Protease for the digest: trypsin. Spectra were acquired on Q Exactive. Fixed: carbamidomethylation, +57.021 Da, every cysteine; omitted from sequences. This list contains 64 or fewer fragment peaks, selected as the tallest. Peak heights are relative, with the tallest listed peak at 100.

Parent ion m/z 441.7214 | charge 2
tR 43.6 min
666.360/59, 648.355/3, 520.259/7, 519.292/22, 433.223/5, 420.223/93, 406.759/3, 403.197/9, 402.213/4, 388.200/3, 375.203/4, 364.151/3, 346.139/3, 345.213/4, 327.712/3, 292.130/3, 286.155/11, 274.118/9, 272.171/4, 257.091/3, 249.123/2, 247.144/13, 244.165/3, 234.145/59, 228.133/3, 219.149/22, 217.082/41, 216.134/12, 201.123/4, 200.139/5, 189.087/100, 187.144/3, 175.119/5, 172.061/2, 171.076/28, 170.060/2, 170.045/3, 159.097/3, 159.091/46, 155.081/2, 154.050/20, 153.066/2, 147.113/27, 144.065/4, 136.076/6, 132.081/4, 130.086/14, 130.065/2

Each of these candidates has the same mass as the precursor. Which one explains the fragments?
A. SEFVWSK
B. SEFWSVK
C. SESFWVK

Answer: A, SEFVWSK.

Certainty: confident, 99%
Peak assignments:
| m/z | ion |
|---|---|
| 130.086 | y1-NH3 |
| 147.113 | y1 |
| 159.091 | W immonium |
| 189.087 | a2 |
| 216.134 | y2-H2O |
| 217.082 | b2 |
| 219.149 | int. FV-CO |
| 234.145 | y2 |
| 247.144 | int. FV |
| 274.118 | int. WS |
| 286.155 | int. VW |
| 346.139 | b3-H2O |
| 364.151 | b3 |
| 402.213 | y3-H2O |
| 403.197 | y3-NH3 |
| 420.223 | y3 |
| 433.223 | int. FVW |
| 519.292 | y4 |
| 648.355 | y5-H2O |
| 666.360 | y5 |